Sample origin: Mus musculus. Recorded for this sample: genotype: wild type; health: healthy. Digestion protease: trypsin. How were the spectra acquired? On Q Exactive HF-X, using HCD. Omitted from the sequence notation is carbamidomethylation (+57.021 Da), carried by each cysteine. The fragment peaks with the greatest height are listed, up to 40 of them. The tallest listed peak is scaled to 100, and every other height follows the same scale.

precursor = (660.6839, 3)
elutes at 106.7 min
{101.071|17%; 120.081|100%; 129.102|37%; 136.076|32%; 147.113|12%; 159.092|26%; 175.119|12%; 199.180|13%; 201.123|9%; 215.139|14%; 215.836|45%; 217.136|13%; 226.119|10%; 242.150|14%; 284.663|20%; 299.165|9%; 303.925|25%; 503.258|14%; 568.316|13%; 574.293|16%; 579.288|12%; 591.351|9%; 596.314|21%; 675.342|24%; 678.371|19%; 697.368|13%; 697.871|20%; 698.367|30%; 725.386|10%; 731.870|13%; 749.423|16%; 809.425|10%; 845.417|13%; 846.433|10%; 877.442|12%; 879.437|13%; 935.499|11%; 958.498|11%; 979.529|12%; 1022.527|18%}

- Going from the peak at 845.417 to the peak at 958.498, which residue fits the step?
  Difference 113.081, in line with leucine or isoleucine (L/I) (residue mass 113.084).

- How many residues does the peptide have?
  17 residues long.

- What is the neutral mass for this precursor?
  It is 1979.030 Da, since (m/z − 1.00728) × 3 gives that value.

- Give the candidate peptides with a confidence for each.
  {"ERNVAQFLSWASPFVTK": "confident"}

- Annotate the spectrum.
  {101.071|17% immonium Q; 120.081|100% immonium F; 129.102|37% y1-H2O+; 136.076|32% ?; 147.113|12% y1+; 159.092|26% immonium W; 175.119|12% ?; 199.180|13% ?; 201.123|9% internal-LS; 215.139|14% ?; 215.836|45% ?; 217.136|13% ?; 226.119|10% ?; 242.150|14% ?; 284.663|20% ?; 299.165|9% ?; 303.925|25% ?; 503.258|14% y9-NH3++; 568.316|13% y10++; 574.293|16% ?; 579.288|12% ?; 591.351|9% y5+; 596.314|21% ?; 675.342|24% ?; 678.371|19% y6+; 697.368|13% y12-NH3++; 697.871|20% y12-NH3++ iso1; 698.367|30% b6+; 725.386|10% ?; 731.870|13% ?; 749.423|16% y7+; 809.425|10% ?; 845.417|13% b7+; 846.433|10% ?; 877.442|12% ?; 879.437|13% ?; 935.499|11% y8+; 958.498|11% b8+; 979.529|12% ?; 1022.527|18% y9+}

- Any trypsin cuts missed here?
  1 skipped, after R2.

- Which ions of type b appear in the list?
  b6, b7 and b8.